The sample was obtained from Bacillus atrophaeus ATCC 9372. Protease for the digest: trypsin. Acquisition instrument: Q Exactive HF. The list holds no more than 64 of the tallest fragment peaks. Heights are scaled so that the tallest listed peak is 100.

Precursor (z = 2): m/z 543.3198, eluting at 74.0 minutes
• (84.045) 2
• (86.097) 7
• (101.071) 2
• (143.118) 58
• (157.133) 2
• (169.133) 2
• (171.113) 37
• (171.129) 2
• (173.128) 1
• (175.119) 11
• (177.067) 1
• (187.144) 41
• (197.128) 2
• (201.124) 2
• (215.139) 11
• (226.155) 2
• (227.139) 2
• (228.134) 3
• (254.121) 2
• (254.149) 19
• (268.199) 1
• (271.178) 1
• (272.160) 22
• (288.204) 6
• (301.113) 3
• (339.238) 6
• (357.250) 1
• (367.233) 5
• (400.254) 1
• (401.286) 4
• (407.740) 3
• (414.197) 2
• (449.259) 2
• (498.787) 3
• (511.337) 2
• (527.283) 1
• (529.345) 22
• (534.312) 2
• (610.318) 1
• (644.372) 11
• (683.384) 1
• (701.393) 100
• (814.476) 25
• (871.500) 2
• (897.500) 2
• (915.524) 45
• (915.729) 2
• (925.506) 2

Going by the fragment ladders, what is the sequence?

Taking the precursor at m/z 543.3198 with its charge of 2+, we get a neutral mass of 1084.625 Da.

y-ion series, C-terminus onward, starting at 19.018 (water plus a proton):
y1 175.119: +156.101 = R
y2 288.204: +113.085 = L/I
y3 401.286: +113.082 = L/I
y4 529.345: +128.059 = Q
y5 644.372: +115.027 = D
y6 701.393: +57.021 = G
y7 814.476: +113.083 = L/I
y8 915.524: +101.048 = T
End of the y ladder to MH+: 170.11 = maybe A + V, or G + L/I; order not shown

b ions, from the N-terminus, starting at a proton (1.007):
b2 171.113: +170.106 = maybe A + V, or G + L/I; order not shown
b3 272.160: +101.047 = T

These singly charged ions give only part of the sequence: <gap 170.106>TLGDQLLR. Mass does not tell L from I, so L stands for either.

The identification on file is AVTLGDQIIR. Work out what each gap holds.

170.106 = AV (calculated 170.106)
The peptide's calculated mass is 1084.624 Da.

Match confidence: very high
Identified fragments:
84.045: imm(Q-NH3)
86.097: imm(L/I)
101.071: imm(Q)
143.118: a2
171.113: b2
173.128: internal-VT-CO
175.119: y1
187.144: internal-TL-CO
197.128: internal-TL-H2O
201.124: internal-VT
215.139: internal-TL
254.149: b3-H2O
271.178: y2-NH3
272.160: b3
288.204: y2
301.113: internal-GDQ
367.233: b4-H2O
401.286: y3
407.740: y7^2+
414.197: internal-LGDQ
449.259: y8-H2O^2+
511.337: y4-H2O
529.345: y4
534.312: precursor-H2O^2+
644.372: y5
683.384: y6-H2O
701.393: y6
814.476: y7
915.524: y8